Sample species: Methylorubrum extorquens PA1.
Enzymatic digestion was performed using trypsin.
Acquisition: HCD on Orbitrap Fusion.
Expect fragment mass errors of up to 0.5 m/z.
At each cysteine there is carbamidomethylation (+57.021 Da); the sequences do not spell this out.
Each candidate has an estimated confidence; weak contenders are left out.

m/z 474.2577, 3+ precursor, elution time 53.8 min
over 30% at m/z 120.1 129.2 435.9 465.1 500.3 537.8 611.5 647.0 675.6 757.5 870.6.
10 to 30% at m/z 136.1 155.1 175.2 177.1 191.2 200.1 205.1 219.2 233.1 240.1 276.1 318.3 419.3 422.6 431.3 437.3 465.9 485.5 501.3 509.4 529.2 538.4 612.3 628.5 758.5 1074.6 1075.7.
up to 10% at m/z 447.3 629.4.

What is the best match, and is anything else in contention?
#1 AGAFGFLEKPVER	secure, 99%

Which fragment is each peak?
175.2 is y1 | 500.3 is y4 | 628.5 is y5 | 757.5 is y6 | 870.6 is y7 | 435.9 is y7^2 | 509.4 is y8^2 | 1074.6 is y9 | 537.8 is y9^2 | 611.5 is y10^2 | 647.0 is y11^2 | 675.6 is y12^2 | 129.2 is b2 | 200.1 is b3 | 276.1 is b6^2 | 120.1 is immonium F | 501.3 is y4+i | 629.4 is y5+i | 758.5 is y6+i